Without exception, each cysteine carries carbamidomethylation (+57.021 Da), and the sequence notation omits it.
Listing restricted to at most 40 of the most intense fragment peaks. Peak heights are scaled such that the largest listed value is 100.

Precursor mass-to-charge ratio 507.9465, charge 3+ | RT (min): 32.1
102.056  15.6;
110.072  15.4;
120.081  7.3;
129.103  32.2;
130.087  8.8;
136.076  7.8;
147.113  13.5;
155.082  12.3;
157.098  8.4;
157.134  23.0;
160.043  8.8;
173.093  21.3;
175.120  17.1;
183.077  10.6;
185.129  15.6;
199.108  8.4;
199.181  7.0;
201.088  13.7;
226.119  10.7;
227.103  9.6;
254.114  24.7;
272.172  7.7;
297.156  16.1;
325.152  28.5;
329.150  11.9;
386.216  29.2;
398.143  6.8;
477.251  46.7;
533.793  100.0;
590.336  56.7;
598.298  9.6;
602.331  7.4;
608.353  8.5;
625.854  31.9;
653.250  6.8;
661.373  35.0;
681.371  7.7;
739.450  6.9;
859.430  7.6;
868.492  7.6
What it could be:
* EAAAIIAQRPDNPR	firm
Elemental formula: C64H108N22O21 | Precursor error: +7.7 ppm | Share of listed intensity explained: 67% | Protein: Drebrin (DBN1, Q16643) | Location: 278-291 | Species: Homo sapiens | Neutral mass: 1520.818 Da | Residues whose order the peaks leave open: E1-A2, A7-R9, P10-D11
Labelled peaks: {"y_1": 175.120, "y_2": 272.172, "y_3": 386.216, "y_5": 598.298, "y_8(2+)": 477.251, "y_9(2+)": 533.793, "y_10(2+)": 590.336, "y_11(2+)": 625.854, "y_12(2+)": 661.373, "b_2": 201.088, "b_2-H2O": 183.077, "b_3-H2O": 254.114, "b_4-H2O": 325.152, "a_1": 102.056, "a_2": 173.093, "AI-CO internal": 157.134, "AI internal": 185.129}

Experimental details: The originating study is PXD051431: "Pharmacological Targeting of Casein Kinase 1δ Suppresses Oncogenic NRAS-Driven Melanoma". This sample is of Homo sapiens origin. The sample: strain: SK-MEL-103; material: cells; treatment: bait: FLAG-S-NRAS Q61R; extract: tandem affinity purification (anti-FLAG then S-protein). enzyme=trypsin. Spectra were recorded on Q Exactive using HCD fragmentation.